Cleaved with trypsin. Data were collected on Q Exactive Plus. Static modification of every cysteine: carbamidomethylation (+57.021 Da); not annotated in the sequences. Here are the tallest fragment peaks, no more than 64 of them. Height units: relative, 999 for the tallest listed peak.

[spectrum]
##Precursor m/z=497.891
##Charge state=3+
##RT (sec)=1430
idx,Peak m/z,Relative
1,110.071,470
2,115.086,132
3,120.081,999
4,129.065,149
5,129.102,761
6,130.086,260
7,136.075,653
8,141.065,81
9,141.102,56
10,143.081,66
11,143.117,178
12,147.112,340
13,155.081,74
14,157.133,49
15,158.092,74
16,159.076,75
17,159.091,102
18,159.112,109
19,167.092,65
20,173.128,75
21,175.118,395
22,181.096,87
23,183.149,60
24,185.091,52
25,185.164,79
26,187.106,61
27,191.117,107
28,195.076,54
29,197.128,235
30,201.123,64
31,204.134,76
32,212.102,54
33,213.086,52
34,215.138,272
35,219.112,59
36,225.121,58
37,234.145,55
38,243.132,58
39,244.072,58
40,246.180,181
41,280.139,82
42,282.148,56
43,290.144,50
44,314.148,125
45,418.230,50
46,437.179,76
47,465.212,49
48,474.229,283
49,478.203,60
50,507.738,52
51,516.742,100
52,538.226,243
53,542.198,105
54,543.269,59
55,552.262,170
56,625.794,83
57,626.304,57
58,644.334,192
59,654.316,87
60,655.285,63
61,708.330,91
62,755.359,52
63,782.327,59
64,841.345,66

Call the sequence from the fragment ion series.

With m/z 497.891 and charge 3+, the precursor has a neutral mass of 1490.651 Da.

Here is the y series, read from the C-terminus and starting from water plus a proton (19.018):
y1 175.118: +156.100 = R
y2 290.144: +115.026 = D
y3 437.179: +147.035 = M(+15.99)
y4 538.226: +101.047 = T
y6 708.330: +170.104 = a gap, perhaps A + V, or G + L/I
From the last y ion up to MH+: 783.33 = an unassigned stretch

b series from the N-terminal end, starting value H+ (1.007):
b2 143.081: +142.074 = perhaps A + A
b3 280.139: +137.058 = H
b5 542.198: +262.059 = a gap, perhaps D + M(+15.99)
b6 655.285: +113.087 = L/I
b(n) 841.345: +186.060 = a gap, perhaps W, or A + D, or E + G

Joining the ladders at b 655.285 and y 708.330: 129.05 = E
Joining the ladders at b 841.345 and y 708.330: 57.01 = G
Joining the ladders at b 841.345 and y 538.226: 113.09 = L/I

From these steps alone: [142.074 Da]H[262.059 Da]LEGLTM(ox)DR. Any L could be I.

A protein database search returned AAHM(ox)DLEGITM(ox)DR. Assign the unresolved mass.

The gap of 142.074 is AA, calculated 142.074.
The gap of 262.059 is M(ox)D, calculated 262.062.
Its calculated mass is 1490.649 Da, and the precursor gives 1490.651.

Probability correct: 0.99
Interpreted peaks:
175.118  y1
290.144  y2
437.179  y3
538.226  y4
708.330  y6
143.081  b2
280.139  b3
542.198  b5
655.285  b6
841.345  b8
158.092  y1-NH3
474.229  y4-CH4SO
644.334  y6-CH4SO
478.203  b5-CH4SO
115.086  a2
110.071  Imm-H